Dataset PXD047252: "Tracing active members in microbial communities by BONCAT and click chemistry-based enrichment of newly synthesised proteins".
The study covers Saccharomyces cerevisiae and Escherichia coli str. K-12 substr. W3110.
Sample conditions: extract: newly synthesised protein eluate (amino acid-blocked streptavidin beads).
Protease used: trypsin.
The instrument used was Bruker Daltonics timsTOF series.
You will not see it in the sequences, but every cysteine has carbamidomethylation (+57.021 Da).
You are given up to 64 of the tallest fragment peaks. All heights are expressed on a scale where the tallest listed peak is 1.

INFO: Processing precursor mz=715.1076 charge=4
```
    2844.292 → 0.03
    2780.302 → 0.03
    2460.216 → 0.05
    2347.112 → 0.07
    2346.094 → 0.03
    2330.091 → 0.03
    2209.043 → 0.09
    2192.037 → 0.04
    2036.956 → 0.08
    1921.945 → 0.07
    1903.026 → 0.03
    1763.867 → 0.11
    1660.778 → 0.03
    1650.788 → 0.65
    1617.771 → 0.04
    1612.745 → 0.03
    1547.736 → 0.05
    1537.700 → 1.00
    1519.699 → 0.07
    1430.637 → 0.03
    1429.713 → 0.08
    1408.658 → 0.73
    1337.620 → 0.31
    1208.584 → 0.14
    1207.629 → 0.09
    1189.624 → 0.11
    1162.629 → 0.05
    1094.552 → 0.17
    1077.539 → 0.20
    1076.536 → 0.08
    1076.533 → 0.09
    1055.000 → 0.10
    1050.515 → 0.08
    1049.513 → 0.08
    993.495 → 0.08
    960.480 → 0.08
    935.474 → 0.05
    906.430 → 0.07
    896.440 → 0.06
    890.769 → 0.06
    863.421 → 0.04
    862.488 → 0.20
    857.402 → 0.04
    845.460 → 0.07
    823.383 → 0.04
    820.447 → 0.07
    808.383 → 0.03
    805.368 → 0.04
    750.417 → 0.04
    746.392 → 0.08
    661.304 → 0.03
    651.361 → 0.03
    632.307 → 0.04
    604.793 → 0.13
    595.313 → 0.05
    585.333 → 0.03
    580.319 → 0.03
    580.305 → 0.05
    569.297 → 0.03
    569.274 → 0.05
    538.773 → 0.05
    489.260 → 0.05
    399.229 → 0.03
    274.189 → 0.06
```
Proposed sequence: AVVELHTADGTLIEAEACDVGFREVR
Conf.: near certain
Calculated monoisotopic mass: 2856.4076 Da | Error: -2.2 ppm | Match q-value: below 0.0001 | Measured neutral mass: 2856.401 Da
Assigned peaks: {"y2": 274.189, "b4": 399.229, "y8++": 489.260, "b11-H2O++": 538.773, "y9++": 569.274, "b12-H2O++": 595.313, "y10++": 604.793, "y6-NH3": 746.392, "b7": 750.417, "y7-NH3": 845.460, "y7": 862.488, "y23+++": 863.421, "y24+++": 896.440, "y8-NH3": 960.480, "b10": 993.495, "b11-H2O": 1076.536, "b11": 1094.552, "b12-H2O": 1189.624, "b12": 1207.629, "y10": 1208.584, "y11": 1337.620, "y12": 1408.658, "y13-H2O": 1519.699, "y13": 1537.700, "y14": 1650.788, "y15": 1763.867, "y17": 1921.945, "y18": 2036.956, "y20-NH3": 2192.037, "y20": 2209.043, "y21": 2346.094, "y21 13C": 2347.112}